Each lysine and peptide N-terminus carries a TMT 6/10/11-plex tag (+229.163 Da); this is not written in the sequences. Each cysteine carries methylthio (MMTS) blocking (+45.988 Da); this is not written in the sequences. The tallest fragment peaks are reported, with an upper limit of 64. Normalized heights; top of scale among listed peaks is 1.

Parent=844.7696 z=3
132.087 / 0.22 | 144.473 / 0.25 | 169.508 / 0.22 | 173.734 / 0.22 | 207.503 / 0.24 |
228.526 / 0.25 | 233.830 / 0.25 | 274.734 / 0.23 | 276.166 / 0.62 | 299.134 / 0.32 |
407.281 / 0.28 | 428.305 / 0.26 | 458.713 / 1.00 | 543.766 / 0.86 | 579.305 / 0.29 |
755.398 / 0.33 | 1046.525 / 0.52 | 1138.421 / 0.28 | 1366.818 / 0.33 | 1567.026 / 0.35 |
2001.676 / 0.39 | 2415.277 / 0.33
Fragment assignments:
  276.166 y2 +TR
  1046.525 y9
  428.305 b2 +VV
  458.713 b6 2+
  543.766 b8 2+ +LG
  299.134 int. PSN
Assignment: VVHCSDLGLTSVPSNIPFDTR
ID confidence: very likely, 90%
Mods: only the fixed ones
Elemental formula: C107[13C]4H179N28[15N]O34S2
Backbone bonds with an ion: 5 of 20
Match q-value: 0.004
Protein's organism: Oryctolagus cuniculus
Neutral mass: 2531.287 Da

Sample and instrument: The specimen is from Oryctolagus cuniculus. The study tests whether microflow LC-MS/MS can replace nanoflow LC-MS/MS for deep TMT-based proteomics, applied to rabbit left ventricular myocardium from severe daunorubicin-induced cardiomyopathy. Three daunorubicin-treated and three saline control rabbits were TMT-labelled, pooled, and analysed after 1D or 2D (high-pH fractionation) separation. Sample details: strain: New Zealand White; material: left ventricular myocardium; tmt channels: daunorubicin-treated and saline control, 3 animals each. For digestion, trypsin was used. Instrument and fragmentation method: Q Exactive, HCD.